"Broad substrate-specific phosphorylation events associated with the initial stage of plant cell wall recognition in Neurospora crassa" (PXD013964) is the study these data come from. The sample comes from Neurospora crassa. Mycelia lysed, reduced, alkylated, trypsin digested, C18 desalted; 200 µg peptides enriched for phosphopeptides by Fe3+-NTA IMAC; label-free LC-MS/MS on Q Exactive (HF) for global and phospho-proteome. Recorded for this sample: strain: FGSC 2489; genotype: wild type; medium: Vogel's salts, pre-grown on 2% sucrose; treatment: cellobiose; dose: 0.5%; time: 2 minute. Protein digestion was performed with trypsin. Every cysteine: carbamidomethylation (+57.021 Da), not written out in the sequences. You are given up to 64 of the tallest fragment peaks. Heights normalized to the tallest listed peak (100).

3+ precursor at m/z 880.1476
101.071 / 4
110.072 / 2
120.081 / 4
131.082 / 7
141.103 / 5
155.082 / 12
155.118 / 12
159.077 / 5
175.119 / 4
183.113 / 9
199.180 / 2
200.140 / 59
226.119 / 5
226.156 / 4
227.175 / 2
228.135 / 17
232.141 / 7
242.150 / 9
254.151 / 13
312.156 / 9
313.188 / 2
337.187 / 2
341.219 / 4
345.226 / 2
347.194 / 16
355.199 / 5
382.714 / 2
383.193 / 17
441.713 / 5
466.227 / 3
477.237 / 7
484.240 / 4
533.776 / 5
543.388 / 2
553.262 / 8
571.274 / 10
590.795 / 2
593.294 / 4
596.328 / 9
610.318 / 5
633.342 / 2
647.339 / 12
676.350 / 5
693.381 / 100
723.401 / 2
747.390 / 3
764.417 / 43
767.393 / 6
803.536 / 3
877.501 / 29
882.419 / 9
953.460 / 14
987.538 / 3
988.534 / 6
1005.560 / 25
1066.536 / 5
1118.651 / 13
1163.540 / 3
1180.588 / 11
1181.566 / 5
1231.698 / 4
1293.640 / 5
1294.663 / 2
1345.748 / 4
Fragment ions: 101.071 (Imm-Q); 110.072 (Imm-H); 155.082 (internal-PG); 175.119 (y1); 199.180 (internal-LL-CO); 200.140 (a2); 226.119 (internal-APG); 227.175 (internal-LL); 228.135 (b2); 232.141 (y2); 242.150 (internal-LQ); 254.151 (internal-PGV); 312.156 (internal-PVD); 313.188 (internal-QLA); 341.219 (internal-LNL); 345.226 (y3); 347.194 (y7²⁺); 382.714 (y8²⁺); 383.193 (internal-PGVE); 484.240 (internal-PGVET); 571.274 (internal-PGVETS); 593.294 (b6-NH3); 596.328 (y6); 610.318 (b6); 676.350 (y7-NH3); 693.381 (y7); 747.390 (y8-NH3); 764.417 (y8); 877.501 (y9); 988.534 (y10-NH3); 1005.560 (y10); 1118.651 (y11); 1180.588 (b12)
Candidate: NIPGVETSPVDALNLLQLAPGGHLGR - 99%
Mods: none
Calculated monoisotopic mass: 2637.4238 Da
Error: -1.1 ppm
Backbone bonds with an ion: 12 of 25
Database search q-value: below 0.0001
Source protein: 60S ribosomal protein L4-A (NCU03757, Q1K7B7)
Protein positions: 226-251